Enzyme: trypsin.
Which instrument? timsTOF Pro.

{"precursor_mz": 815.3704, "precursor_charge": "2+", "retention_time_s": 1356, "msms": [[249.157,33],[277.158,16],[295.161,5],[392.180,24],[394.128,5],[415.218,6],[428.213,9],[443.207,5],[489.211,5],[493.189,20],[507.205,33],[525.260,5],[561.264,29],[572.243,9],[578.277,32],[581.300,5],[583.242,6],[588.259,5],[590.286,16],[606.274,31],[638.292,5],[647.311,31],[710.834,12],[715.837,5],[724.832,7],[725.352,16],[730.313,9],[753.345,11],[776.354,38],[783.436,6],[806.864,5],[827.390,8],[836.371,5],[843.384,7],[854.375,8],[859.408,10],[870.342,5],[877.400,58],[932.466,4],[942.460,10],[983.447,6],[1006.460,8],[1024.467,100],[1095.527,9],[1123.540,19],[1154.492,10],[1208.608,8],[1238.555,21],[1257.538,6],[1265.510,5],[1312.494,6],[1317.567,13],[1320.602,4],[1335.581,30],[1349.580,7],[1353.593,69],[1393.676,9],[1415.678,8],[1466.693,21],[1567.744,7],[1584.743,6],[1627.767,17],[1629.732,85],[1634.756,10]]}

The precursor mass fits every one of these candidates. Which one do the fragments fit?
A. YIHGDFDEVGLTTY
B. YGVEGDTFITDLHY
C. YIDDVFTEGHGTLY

YIDDVFTEGHGTLY, choice C. Matched b and y ions by option: 5 for A, 2 for B and 18 for C.

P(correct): 0.99
Marked peaks: y2 = 295.161; y5 = 590.286; y6 = 647.311; y7 = 776.354; y8 = 877.400; y9 = 1024.467; y10 = 1123.540; y11 = 1238.555; y12 = 1353.593; y13 = 1466.693; b2 = 277.158; b3 = 392.180; b4 = 507.205; b5 = 606.274; b6 = 753.345; b8 = 983.447; b12 = 1335.581; b13^2 = 724.832; y9-H2O = 1006.460; b5-H2O = 588.259; b7-H2O = 836.371; b12-H2O = 1317.567; b13-H2O^2 = 715.837; a2 = 249.157; a5 = 578.277; a6 = 725.352; p-NH3^2 = 806.864; p = 1629.732